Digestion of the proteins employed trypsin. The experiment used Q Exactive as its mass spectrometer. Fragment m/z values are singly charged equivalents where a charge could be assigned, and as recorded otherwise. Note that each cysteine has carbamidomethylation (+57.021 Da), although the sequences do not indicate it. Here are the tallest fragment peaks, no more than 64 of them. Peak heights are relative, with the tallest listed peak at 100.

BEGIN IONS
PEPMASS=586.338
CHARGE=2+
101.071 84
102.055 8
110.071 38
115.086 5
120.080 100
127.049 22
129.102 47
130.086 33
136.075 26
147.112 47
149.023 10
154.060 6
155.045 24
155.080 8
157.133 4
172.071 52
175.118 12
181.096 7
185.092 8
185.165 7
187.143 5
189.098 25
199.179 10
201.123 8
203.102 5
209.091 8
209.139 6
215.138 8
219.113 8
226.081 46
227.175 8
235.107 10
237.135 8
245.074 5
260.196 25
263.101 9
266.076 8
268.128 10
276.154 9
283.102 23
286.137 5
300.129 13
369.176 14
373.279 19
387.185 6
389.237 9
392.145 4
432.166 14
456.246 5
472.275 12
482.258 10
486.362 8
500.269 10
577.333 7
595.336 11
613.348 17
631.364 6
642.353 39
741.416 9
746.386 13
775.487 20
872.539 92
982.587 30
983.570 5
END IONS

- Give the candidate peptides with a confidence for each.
    GNQPSTTILLK, 0.99

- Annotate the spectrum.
    872.539 y8
  101.071 immonium Q
  172.071 b2
  129.102 y1-H2O
  147.112 y1
  130.086 y1-NH3
  982.587 y9-H2O
  260.196 y2
  155.045 b2-NH3
  283.102 b3-NH3
  775.487 y7
  373.279 y3
  613.348 int PSTTIL
  300.129 b3
  500.269 int PSTTI
  268.128 int PST-H2O
  486.362 y4
  577.333 precursor-H2O++
  154.060 b2-H2O
  387.185 int PSTT
  983.570 y9-NH3
  286.137 int PST

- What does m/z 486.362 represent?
  At m/z 486.362 the ion is y4, which denotes the last 4 residues (ILLK), charge 1+.

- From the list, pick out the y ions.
  y1, y2, y3, y4, y7 and y8.